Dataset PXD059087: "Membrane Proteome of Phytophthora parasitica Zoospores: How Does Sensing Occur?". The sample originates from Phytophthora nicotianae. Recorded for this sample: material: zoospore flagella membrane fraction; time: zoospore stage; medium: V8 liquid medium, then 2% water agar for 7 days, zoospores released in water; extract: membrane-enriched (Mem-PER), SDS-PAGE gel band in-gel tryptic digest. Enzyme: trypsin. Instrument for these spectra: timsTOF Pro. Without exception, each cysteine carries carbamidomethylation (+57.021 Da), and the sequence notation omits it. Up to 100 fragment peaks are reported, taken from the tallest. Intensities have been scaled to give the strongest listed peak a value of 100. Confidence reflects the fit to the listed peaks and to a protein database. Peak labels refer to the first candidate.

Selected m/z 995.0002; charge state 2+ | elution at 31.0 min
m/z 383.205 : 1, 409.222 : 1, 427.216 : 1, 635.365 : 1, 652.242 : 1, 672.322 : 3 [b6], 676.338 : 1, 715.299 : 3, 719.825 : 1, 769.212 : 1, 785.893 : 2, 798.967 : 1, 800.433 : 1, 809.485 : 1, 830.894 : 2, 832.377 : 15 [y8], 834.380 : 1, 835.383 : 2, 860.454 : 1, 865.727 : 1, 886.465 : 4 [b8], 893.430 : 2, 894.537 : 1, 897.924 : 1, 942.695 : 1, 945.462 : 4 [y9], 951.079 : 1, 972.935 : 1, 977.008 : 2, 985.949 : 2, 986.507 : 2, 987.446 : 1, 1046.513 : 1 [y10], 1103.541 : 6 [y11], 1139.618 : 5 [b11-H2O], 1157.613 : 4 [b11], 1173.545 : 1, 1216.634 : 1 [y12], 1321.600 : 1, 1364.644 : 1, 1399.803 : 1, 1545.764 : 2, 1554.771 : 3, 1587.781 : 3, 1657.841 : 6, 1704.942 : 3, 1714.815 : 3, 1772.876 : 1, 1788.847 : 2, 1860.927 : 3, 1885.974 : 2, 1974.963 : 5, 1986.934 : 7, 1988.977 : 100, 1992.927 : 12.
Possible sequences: {"FGQPEITLGTIPGCGGTQR": 0.90}
Formula: C85H137N25O28S
Precursor error: +3.7 ppm
Cleavages seen: 6 of 18
Neutral mass: 1987.986 Da